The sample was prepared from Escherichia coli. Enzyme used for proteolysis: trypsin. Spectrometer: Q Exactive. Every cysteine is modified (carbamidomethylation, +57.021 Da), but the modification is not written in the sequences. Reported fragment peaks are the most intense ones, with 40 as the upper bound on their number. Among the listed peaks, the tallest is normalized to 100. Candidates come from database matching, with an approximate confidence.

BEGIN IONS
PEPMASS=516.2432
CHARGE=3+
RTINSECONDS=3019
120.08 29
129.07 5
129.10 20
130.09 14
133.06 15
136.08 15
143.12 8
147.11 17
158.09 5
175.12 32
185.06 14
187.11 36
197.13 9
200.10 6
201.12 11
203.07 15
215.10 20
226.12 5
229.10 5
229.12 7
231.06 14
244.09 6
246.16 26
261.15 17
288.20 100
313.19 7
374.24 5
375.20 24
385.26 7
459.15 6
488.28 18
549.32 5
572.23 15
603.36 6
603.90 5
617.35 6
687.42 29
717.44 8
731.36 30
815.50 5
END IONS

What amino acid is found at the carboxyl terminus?
R, arginine.

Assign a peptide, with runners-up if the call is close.
LDNNDMIDQLEAR, almost certain

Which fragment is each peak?
y1-NH3 158.09, y1 175.12, a2 201.12, b2 229.12, y2 246.16, y3 375.20, DNND internal 459.15, y4 488.28, b5 572.23, y6 731.36

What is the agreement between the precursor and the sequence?
Referenced to the computed m/z of 516.2437, the error is -1.0 ppm.

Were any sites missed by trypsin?
Zero.

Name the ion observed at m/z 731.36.
m/z 731.36 is identified as y6, representing the last 6 residues (DQLEAR), charge 1+.